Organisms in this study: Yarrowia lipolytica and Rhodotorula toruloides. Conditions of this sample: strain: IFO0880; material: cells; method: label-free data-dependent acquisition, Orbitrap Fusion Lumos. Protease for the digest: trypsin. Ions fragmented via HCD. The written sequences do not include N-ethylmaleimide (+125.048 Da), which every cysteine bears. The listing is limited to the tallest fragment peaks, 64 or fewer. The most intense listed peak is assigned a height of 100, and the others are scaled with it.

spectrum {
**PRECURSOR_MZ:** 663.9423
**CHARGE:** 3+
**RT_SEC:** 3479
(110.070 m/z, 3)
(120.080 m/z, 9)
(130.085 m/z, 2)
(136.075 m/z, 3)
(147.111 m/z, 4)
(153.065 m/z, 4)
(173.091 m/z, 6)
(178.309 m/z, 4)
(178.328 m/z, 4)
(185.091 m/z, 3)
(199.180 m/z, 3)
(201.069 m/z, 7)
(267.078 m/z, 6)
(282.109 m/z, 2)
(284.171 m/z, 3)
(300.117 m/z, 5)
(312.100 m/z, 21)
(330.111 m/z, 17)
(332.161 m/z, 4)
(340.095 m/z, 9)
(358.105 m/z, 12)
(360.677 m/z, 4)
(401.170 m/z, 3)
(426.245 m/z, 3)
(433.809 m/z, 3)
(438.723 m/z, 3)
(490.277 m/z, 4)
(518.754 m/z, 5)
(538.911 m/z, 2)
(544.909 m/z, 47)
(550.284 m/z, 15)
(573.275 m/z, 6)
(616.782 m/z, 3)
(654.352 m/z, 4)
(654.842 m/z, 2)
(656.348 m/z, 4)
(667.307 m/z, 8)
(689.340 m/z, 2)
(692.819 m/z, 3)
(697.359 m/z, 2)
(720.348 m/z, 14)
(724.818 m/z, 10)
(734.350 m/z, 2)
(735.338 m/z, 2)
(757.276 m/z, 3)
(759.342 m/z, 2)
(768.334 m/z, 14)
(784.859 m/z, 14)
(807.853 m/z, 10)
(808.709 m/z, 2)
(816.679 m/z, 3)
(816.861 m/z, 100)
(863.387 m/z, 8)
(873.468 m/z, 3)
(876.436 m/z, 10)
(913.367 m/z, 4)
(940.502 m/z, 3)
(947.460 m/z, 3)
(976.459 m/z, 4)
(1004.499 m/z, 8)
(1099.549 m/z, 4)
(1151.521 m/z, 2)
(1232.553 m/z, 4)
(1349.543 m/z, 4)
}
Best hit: ECPSDTCGAGVFM[+15.9949]AAHK - 99%
Molecular formula: C83H124N22O29S3
Mass error: -0.8 ppm
Intensity explained: 69%
Backbone bonds with an ion: 12 of 16
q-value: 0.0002
Neutral mass: 1988.805 Da
Peak assignments:
816.861: y15++
544.909: y15+++
330.111: a2+
720.348: y6+
768.334: y14++
784.859: y15-CH4SO++
358.105: b2+
807.853: y15-H2O++
876.436: y8+
724.818: y13++
340.095: b2-H2O+
120.080: imm(F)
1004.499: y10+
667.307: y12++
573.275: y5+
300.117: int. PSD
1232.553: y11+
360.677: y6++
656.348: y6-CH4SO+
147.111: y1+
692.819: y13-CH4SO++
940.502: y10-CH4SO+
616.782: y11++
438.723: y8++
185.091: int. PS
110.070: imm(H)
426.245: y4+
284.171: y2+
130.085: y1-NH3+
282.109: int. PSD-H2O